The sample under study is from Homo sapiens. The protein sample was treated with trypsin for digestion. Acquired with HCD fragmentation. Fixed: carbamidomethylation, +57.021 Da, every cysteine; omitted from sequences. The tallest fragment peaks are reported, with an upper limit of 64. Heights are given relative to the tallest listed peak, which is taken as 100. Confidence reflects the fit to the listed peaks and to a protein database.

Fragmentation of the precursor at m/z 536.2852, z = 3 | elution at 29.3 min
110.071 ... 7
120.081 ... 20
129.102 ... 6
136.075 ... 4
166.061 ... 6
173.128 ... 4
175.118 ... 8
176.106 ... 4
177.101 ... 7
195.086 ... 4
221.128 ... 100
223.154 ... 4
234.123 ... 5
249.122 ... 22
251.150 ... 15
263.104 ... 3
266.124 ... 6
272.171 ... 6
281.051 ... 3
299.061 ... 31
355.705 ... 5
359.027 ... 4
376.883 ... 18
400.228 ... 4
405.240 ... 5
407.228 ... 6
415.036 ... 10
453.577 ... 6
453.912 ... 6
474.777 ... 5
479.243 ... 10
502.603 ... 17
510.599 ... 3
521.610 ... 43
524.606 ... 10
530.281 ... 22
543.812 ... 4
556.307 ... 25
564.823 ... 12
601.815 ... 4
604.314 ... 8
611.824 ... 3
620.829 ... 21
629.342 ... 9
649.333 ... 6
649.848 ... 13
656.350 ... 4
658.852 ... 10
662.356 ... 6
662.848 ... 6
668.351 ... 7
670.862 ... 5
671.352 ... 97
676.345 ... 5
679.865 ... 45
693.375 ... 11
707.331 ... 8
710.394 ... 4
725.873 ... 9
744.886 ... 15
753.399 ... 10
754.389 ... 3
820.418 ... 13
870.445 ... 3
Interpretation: TFTEYRVPGRQPR [0.99]
Modified residues: none; Molecular formula: C71H111N23O20; Precursor error: -2.4 ppm; Explained intensity: 60%; Bond coverage: 9 of 12; From protein: Zinc finger protein 324B (ZNF324B, Q6AW86)
Interpreted peaks:
110.071 ... 7 ?
120.081 ... 20 imm F
129.102 ... 6 ?
136.075 ... 4 imm Y
166.061 ... 6 ?
173.128 ... 4 ?
175.118 ... 8 y1
176.106 ... 4 ?
177.101 ... 7 ?
195.086 ... 4 ?
221.128 ... 100 a2
223.154 ... 4 ?
234.123 ... 5 ?
249.122 ... 22 b2
251.150 ... 15 ?
263.104 ... 3 ?
266.124 ... 6 ?
272.171 ... 6 y2
281.051 ... 3 ?
299.061 ... 31 ?
355.705 ... 5 y6^2
359.027 ... 4 ?
376.883 ... 18 ?
400.228 ... 4 y3
405.240 ... 5 y7^2
407.228 ... 6 ?
415.036 ... 10 ?
453.577 ... 6 y11^3
453.912 ... 6 y11^3 isotope
474.777 ... 5 y8-NH3^2
479.243 ... 10 ?
502.603 ... 17 y12^3
510.599 ... 3 ?
521.610 ... 43 ?
524.606 ... 10 ?
530.281 ... 22 parent-H2O^3
543.812 ... 4 ?
556.307 ... 25 y9-NH3^2
564.823 ... 12 y9^2
601.815 ... 4 ?
604.314 ... 8 b10^2
611.824 ... 3 ?
620.829 ... 21 y10-NH3^2
629.342 ... 9 y10^2
649.333 ... 6 ?
649.848 ... 13 ?
656.350 ... 4 ?
658.852 ... 10 ?
662.356 ... 6 ?
662.848 ... 6 ?
668.351 ... 7 ?
670.862 ... 5 y11-H2O^2
671.352 ... 97 y11-NH3^2
676.345 ... 5 ?
679.865 ... 45 y11^2
693.375 ... 11 y6-NH3
707.331 ... 8 ?
710.394 ... 4 ?
725.873 ... 9 ?
744.886 ... 15 y12-NH3^2
753.399 ... 10 y12^2
754.389 ... 3 ?
820.418 ... 13 ?
870.445 ... 3 ?